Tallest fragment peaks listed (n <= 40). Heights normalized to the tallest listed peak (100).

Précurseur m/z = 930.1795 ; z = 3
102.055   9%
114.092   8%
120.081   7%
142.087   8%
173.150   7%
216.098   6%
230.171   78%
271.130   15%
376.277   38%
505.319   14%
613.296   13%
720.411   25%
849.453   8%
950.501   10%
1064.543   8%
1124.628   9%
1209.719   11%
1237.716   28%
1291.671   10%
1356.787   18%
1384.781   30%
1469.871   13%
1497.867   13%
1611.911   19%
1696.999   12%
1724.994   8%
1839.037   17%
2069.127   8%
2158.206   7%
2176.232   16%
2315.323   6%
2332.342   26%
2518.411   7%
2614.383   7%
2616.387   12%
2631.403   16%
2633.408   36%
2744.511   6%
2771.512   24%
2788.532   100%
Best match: (+42.01)-VEADRPGK(+229.16)LFIGGLNTETNEK(+229.16) [99%]
Error: -0.2 ppm; Explained intensity: 84%; Bonds covered: 15 of 20; Observed mass: 2787.517 Da; Residues whose order the peaks leave open: A3-D4, P6-K8, T18-N19
Explained peaks:
m/z 2788.532: precursor
m/z 230.171: intact tag
m/z 376.277: y1
m/z 1384.781: b10
m/z 1237.716: b9
m/z 2332.342: y17
m/z 720.411: y4
m/z 1611.911: b13
m/z 1356.787: a10
m/z 1839.037: b15
m/z 2176.232: y16
m/z 271.130: b2
m/z 505.319: y2
m/z 1497.867: b11
m/z 613.296: b5
m/z 1469.871: a11
m/z 1696.999: a14
m/z 1209.719: a9
m/z 1291.671: y10
m/z 950.501: y6
m/z 1124.628: b8
m/z 102.055: Imm-E
m/z 142.087: b1
m/z 1064.543: y7
m/z 849.453: y5
m/z 1724.994: b14
m/z 114.092: a1
m/z 2069.127: b17
m/z 120.081: Imm-F
m/z 2518.411: y19
m/z 2315.323: y17-NH3
m/z 216.098: internal NT

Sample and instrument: The sample comes from Homo sapiens. The sample: strain: iPSC line with NKX2-1 GFP and SFTPC tdTomato reporters; material: iPSC-derived alveolar epithelial type 2 cells; genotype: doxycycline-inducible KRAS G12D in AAVS1; extract: whole proteome; tmt mix: doxycycline vs vehicle. Digestion was done with trypsin. Mass spectrometer: Q Exactive HF-X. These are deconvoluted peaks, so an ion of higher charge, the precursor included, can appear at its 1+ m/z.